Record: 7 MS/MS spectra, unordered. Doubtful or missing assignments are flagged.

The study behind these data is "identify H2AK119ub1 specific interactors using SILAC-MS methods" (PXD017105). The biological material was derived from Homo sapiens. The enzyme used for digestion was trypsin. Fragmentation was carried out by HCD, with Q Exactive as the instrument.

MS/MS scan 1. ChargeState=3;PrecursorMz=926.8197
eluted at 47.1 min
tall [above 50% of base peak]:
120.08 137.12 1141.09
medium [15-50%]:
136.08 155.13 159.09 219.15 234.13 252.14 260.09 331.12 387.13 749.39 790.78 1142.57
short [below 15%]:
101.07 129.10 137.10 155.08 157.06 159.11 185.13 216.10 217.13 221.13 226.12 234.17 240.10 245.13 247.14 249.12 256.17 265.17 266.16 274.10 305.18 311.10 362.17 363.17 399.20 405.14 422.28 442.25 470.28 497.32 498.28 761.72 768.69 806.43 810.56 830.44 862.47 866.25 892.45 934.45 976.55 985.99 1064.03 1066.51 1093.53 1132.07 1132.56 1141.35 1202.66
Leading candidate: FVDK[Label:13C(6)15N(2)]PGPFVGPC[Carbamidomethyl]GHWIR[Label:13C(6)15N(4)]PSETLQK[Label:13C(6)15N(2)] (0.90)
Neutral mass: 2777.437 Da
Explained peaks: y1 155.13 | y4 497.32 | y8 976.55 | y15^2 892.45 | y18^2 1064.03 | y20^2 1141.09 | y21^3 806.43 | b2 247.14 | b3 362.17 | b4 498.28 | y1-H2O 137.12 | y2-H2O 265.17 | y2-NH3 266.16 | y20-H2O^2 1132.07 | b20-H2O^2 1132.56 | a2 219.15 | internal-PGPF 399.20 | immonium Q 101.07 | immonium F 120.08 | immonium W 159.09

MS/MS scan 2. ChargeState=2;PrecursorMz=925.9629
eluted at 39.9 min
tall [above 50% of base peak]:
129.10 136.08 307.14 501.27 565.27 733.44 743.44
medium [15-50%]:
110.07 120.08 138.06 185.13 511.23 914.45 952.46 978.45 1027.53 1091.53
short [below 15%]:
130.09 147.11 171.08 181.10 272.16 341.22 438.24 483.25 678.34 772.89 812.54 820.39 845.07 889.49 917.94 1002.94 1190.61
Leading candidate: LASTNSSVLGAD[Carbamidomethyl]LPSSM[Oxidation]K (0.35)
Neutral mass: 1849.911 Da
Explained peaks: y1 147.11 | y5 565.27 | y6 678.34 | y9 978.45 | y10 1091.53 | y11 1190.61 | b2 185.13 | b3 272.16 | y1-H2O 129.10 | y1-NH3 130.09 | y5-CH4SO 501.27 | y9-CH4SO 914.45 | internal-VLGA 341.22

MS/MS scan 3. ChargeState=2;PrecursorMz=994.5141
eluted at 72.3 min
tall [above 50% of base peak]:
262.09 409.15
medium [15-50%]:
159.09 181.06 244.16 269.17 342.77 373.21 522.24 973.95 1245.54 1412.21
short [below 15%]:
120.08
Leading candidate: NM[Oxidation]FLVGEGDSVITQVLNK[Label:13C(6)15N(2)] (0.60)
Neutral mass: 1987.014 Da
Explained peaks: y2 269.17 | b2 262.09 | b3 409.15 | b4 522.24 | immonium F 120.08

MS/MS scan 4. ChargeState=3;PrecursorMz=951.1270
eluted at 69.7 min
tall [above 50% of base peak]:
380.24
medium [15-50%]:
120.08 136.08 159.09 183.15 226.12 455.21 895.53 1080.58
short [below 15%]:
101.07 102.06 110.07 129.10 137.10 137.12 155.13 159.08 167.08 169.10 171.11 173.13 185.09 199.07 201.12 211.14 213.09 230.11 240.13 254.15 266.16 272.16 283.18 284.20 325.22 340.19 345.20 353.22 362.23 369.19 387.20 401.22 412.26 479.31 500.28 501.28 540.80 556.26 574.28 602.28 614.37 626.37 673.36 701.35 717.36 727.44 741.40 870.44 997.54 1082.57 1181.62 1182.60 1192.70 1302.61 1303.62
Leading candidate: IGTVSIFHM[Oxidation]SDSYSETPLEDFVPQK[Label:13C(6)15N(2)] (0.85)
Neutral mass: 2850.359 Da
Explained peaks: y1 155.13 | y2 283.18 | y3 380.24 | y4 479.31 | y5 626.37 | y6 741.40 | y7 870.44 | y9 1080.58 | y9^2 540.80 | y10 1181.62 | b2 171.11 | b3 272.16 | y1-H2O 137.12 | y2-NH3 266.16 | y3-H2O 362.23 | b3-H2O 254.15 | b4-H2O 353.22 | internal-GT 159.08 | internal-TV-CO 173.13 | internal-PL-CO 183.15 | internal-TV 201.12 | internal-PL 211.14 | internal-PQ 226.12 | internal-PLE 340.19 | internal-PLED 455.21 | internal-PLEDF 602.28 | internal-PLEDFV 701.35 | immonium Q 101.07 | immonium E 102.06 | immonium H 110.07 | immonium F 120.08 | immonium Y 136.08

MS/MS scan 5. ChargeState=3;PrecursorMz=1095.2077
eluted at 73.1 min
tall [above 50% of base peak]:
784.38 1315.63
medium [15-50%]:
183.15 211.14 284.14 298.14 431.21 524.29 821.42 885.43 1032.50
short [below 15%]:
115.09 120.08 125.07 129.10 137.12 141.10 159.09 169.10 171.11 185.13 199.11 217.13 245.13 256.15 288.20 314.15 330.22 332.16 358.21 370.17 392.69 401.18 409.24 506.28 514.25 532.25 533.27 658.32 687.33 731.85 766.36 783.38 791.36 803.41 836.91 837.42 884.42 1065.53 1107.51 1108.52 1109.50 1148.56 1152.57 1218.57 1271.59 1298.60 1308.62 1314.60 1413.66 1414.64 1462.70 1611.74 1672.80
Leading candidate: K[Label:13C(6)15N(2)]QTSAPAEPFSSSSPTPLFPWFTPGSQTER[Label:13C(6)15N(4)] (0.90)
Neutral mass: 3282.601 Da
Explained peaks: y1 185.13 | y6 687.33 | y7 784.38 | y7^2 392.69 | y8 885.43 | y9 1032.50 | y10 1218.57 | y11 1315.63 | y11^2 658.32 | y12 1462.70 | y12^2 731.85 | y14^2 836.91 | b5 524.29 | b8 821.42 | b10 1065.53 | b11 1152.57 | b14 1413.66 | y3-H2O^2 199.11 | y7-H2O 766.36 | y11-NH3 1298.60 | b5-H2O 506.28 | b8-H2O 803.41 | b13-H2O 1308.62 | internal-AP-CO 141.10 | internal-AP 169.10 | internal-PL-CO 183.15 | internal-PL 211.14 | internal-PF-CO 217.13 | internal-PF 245.13 | internal-PW-CO 256.15 | internal-PW 284.14 | internal-PAE 298.14 | internal-PFS-H2O 314.15 | internal-PFS 332.16 | internal-PLF 358.21 | internal-PGSQ 370.17 | internal-PTPL 409.24 | internal-FPW 431.21 | internal-PWFT 532.25 | immonium F 120.08 | immonium W 159.09 | y14^2 isotope 837.42

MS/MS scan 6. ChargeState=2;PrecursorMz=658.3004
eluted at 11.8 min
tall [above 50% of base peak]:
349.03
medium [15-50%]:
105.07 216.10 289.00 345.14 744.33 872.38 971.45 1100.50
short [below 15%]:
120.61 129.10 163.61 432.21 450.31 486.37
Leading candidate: SQEVQAC[Carbamidomethyl]AQER[Label:13C(6)15N(4)] (0.90)
Neutral mass: 1314.586 Da
Explained peaks: y6 744.33 | y7 872.38 | y8 971.45 | y9 1100.50 | b2 216.10 | b3 345.14

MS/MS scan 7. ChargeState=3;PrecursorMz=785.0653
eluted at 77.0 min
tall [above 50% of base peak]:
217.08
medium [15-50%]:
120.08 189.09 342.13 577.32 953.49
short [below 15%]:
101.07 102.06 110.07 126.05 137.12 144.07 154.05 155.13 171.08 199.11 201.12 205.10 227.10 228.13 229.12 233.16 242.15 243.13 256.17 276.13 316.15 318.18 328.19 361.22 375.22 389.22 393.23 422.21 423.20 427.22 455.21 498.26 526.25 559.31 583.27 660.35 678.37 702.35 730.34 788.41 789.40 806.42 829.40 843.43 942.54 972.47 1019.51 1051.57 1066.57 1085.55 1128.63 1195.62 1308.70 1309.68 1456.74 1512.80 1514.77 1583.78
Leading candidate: SEVPEDLAGFIELFQTPSHTK[Label:13C(6)15N(2)] (0.99)
Neutral mass: 2352.174 Da
Explained peaks: y1 155.13 | y2 256.17 | y3 393.23 | y5 577.32 | y6 678.37 | y7 806.42 | y8 953.49 | y9 1066.57 | y10 1195.62 | y11 1308.70 | y18^2 1019.51 | b2 217.08 | b3 316.15 | y1-H2O 137.12 | y3-H2O 375.22 | y5-H2O 559.31 | y6-H2O 660.35 | y7-H2O 788.41 | y7-NH3 789.40 | a2 189.09 | internal-TP 199.11 | internal-EV-CO 201.12 | internal-GF 205.10 | internal-PE 227.10 | internal-EV 229.12 | internal-LAG 242.15 | internal-IE 243.13 | internal-FQ 276.13 | internal-GFI 318.18 | internal-PED 342.13 | internal-LFQ 389.22 | internal-TPSH 423.20 | internal-EVPE 455.21 | internal-PEDLA 526.25 | internal-PEDLAG 583.27 | immonium Q 101.07 | immonium E 102.06 | immonium H 110.07 | immonium F 120.08